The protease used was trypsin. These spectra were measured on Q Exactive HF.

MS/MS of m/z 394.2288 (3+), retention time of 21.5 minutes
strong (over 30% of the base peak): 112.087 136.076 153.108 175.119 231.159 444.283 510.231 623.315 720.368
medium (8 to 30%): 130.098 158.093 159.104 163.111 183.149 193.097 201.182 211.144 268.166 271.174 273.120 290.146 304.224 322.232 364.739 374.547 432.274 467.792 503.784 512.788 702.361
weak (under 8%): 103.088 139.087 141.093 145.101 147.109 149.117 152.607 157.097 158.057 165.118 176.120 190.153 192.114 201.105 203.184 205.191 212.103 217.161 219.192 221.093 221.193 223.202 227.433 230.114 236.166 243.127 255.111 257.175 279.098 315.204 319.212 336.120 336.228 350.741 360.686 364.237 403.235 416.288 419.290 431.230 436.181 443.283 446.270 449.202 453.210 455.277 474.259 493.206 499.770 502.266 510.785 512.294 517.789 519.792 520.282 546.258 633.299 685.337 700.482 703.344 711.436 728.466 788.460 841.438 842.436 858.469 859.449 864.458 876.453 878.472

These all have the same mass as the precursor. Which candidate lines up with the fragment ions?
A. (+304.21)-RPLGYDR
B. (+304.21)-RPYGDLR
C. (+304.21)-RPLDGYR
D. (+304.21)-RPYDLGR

Best fit: A

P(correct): 99%
Fragment ions:
| m/z | ion |
|---|---|
| 175.119 | y1 |
| 290.146 | y2 |
| 453.210 | y3 |
| 510.231 | y4 |
| 623.315 | y5 |
| 720.368 | y6 |
| 360.686 | y6²⁺ |
| 231.159 | b1²⁺ |
| 336.228 | b3²⁺ |
| 728.466 | b4 |
| 364.739 | b4²⁺ |
| 446.270 | b5²⁺ |
| 503.784 | b6²⁺ |
| 158.093 | y1-NH3 |
| 273.120 | y2-NH3 |
| 436.181 | y3-NH3 |
| 493.206 | y4-NH3 |
| 702.361 | y6-H2O |
| 703.344 | y6-NH3 |
| 271.174 | b2-NH3²⁺ |
| 711.436 | b4-NH3 |
| 183.149 | PL-CO internal |
| 193.097 | GY-CO internal |
| 211.144 | PL internal |
| 221.093 | GY internal |
| 268.166 | PLG internal |
| 279.098 | YD internal |
| 336.120 | GYD internal |
| 431.230 | PLGY internal |
| 449.202 | LGYD internal |
| 546.258 | PLGYD internal |
| 112.087 | immonium R-NH3 |
| 136.076 | immonium Y |